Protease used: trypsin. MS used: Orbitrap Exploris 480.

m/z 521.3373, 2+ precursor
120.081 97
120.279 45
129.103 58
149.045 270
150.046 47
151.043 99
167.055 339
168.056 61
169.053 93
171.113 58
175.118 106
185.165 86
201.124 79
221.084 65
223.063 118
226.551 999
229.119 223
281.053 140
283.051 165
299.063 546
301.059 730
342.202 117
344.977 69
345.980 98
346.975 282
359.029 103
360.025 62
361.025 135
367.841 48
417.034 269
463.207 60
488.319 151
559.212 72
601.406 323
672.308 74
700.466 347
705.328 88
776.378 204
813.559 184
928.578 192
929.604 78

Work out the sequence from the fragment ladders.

The precursor at m/z 521.3373, charge 2+, has a neutral mass of 1040.660 Da.

In the y series, reading runs from the C-terminus and begins at water plus a proton (19.018):
y1 175.118: +156.100 = R
y? 488.319: +313.201 = a gap, not read here
y? 601.406: +113.087 = L/I
y? 700.466: +99.060 = V
y? 813.559: +113.093 = L/I
y? 928.578: +115.019 = D
What is left from the last y ion to MH+: 113.09 = L/I

b series, N-terminal end first, starting from the mass of a proton (1.007):
b2 229.119: +228.112 = a gap that may be D + L/I, or E + V, or M + P (this step gives no order)
b3 342.202: +113.083 = L/I

These steps get as far as LDLVL[313.201 Da]R, leaving the gaps open. Read L as L or I.

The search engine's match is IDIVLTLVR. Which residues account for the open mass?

313.201: TLV, 313.200 by calculation
Its calculated mass is 1040.659 Da, and the precursor gives 1040.660.

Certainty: 99%
Matched peaks: 175.118 [y1], 201.124 [a2], 229.119 [b2], 342.202 [b3], 488.319 [y4], 601.406 [y5], 700.466 [y6], 813.559 [y7], 928.578 [y8]